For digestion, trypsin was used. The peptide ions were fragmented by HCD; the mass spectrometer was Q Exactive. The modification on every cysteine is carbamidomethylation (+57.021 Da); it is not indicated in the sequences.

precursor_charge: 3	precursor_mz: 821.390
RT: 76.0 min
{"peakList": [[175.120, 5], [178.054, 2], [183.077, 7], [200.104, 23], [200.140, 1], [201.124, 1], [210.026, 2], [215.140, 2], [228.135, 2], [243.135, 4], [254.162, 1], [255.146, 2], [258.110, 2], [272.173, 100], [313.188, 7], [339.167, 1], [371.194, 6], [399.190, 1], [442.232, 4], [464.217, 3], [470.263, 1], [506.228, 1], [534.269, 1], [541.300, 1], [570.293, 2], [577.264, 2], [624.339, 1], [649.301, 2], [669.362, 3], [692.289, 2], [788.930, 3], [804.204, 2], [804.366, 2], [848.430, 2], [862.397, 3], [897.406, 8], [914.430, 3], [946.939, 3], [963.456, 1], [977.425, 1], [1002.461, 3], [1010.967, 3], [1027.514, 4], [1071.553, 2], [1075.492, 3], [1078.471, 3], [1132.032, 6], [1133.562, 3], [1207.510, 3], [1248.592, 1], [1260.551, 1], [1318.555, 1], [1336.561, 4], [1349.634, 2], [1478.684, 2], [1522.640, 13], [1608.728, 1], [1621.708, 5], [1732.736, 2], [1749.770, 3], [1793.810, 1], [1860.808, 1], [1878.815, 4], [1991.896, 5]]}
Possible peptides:
* AQLEQVWEETDGLDAKDFDPR: 0.99
PTMs: none
Monoisotopic mass: 2461.1397 Da
Cleavages seen: 16 of 20
Residues the ladder does not order: A1-Q2, G12-L13, A15-K16, F18-D19
Peak assignments: [(272.173, "y(2)"), (200.104, "b(2)"), (897.406, "y(15)++"), (183.077, "b(2)-NH3"), (313.188, "b(3)"), (371.194, "QLE internal"), (1132.032, "y(19)++"), (175.120, "y(1)"), (243.135, "LE internal"), (442.232, "b(4)"), (669.362, "b(6)"), (1133.562, "y(10)"), (1075.492, "y(18)++"), (946.939, "y(16)++"), (1002.461, "y(17)-NH3++"), (1010.967, "y(17)++"), (848.430, "y(7)"), (570.293, "b(5)"), (1349.634, "y(12)"), (1478.684, "y(13)"), (255.146, "y(2)-NH3"), (228.135, "QV internal"), (215.140, "LE-CO internal"), (804.366, "y(14)++"), (649.301, "y(5)"), (258.110, "EQ internal"), (1793.810, "y(15)"), (963.456, "y(8)"), (534.269, "y(4)"), (470.263, "LEQV internal"), (1248.592, "y(11)"), (254.162, "y(2)-H2O"), (200.140, "AK internal"), (506.228, "KDFD internal")]